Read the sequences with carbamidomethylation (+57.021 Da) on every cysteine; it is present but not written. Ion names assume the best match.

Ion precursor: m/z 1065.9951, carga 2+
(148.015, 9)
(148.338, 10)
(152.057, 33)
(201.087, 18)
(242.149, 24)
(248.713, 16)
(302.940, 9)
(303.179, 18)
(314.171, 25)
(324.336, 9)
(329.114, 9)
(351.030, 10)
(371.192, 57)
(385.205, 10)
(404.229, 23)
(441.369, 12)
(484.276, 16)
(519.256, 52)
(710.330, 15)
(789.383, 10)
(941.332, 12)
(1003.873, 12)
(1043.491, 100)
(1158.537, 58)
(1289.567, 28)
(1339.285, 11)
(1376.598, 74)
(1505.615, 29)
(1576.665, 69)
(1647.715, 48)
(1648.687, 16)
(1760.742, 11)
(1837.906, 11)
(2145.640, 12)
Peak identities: 303.179 y2, 710.330 y5, 1043.491 y8, 1158.537 y9, 1289.567 y10, 1376.598 y11, 1576.665 y13, 1647.715 y14, 242.149 b3, 371.192 b4, 484.276 b5, 201.087 internal AE, 314.171 internal AEI, 385.205 internal AEIA
Putative peptide: AVAEIAAESMN[Deamidated]GYLMFEQR
Probability: 99%
Elemental formula: C92H143N23O31S2
Calculated mass: 2129.9762 Da
Error: -0.2 ppm
Matched intensity: 64%
Cleavages seen: 10 of 18
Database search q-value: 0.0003
From protein: RRM domain-containing protein (nifk-1, Q22135)
Location: 84-102

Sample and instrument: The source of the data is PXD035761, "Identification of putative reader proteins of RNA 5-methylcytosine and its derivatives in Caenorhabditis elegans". Derived from Caenorhabditis elegans. Sample conditions: material: whole worm lysate, RNA bait pulldown; time: gravid adult; medium: NGM plates with E. coli HB101. The proteins had been digested by trypsin. Run on Q Exactive. The peak lists were processed by MaxQuant, which moves fragments of known charge to their 1+ m/z.